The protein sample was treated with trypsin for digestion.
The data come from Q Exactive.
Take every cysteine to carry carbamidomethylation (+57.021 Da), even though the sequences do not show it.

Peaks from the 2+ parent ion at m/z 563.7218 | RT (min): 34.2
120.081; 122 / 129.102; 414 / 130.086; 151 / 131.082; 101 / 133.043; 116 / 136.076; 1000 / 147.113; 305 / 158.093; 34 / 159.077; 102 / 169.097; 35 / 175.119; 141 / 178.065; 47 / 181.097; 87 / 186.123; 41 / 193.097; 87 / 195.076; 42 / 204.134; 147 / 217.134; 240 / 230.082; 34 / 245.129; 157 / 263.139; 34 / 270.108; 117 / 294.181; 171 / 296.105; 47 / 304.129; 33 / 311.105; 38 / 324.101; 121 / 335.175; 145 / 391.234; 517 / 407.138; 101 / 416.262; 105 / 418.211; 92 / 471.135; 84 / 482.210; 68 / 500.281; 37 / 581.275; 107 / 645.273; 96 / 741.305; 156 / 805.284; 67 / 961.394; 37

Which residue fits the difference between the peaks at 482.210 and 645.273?
The residue mass of tyrosine (Y) is 163.063, which matches the gap of 163.063.

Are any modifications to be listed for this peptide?
Yes, the peptide has oxidation on M6.

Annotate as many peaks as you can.
y1 147.113, y2 204.134, y3 335.175, y4 482.210, y5 645.273, b2 159.077, y1-H2O 129.102, y1-NH3 130.086, y2-H2O 186.123, y4-CH4SO 418.211, y5-CH4SO 581.275, y6-CH4SO 741.305, y8-CH4SO 961.394, b3-H2O 304.129, a2 131.082, int. CYM[Oxidation] 471.135, imm. C(cam) 133.043, imm. Y 136.076

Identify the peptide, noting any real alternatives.
TGYCYM[Oxidation]MGK (confident)

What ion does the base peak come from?
m/z 136.076 is identified as imm. Y, representing the immonium ion of tyrosine.

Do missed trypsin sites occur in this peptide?
No.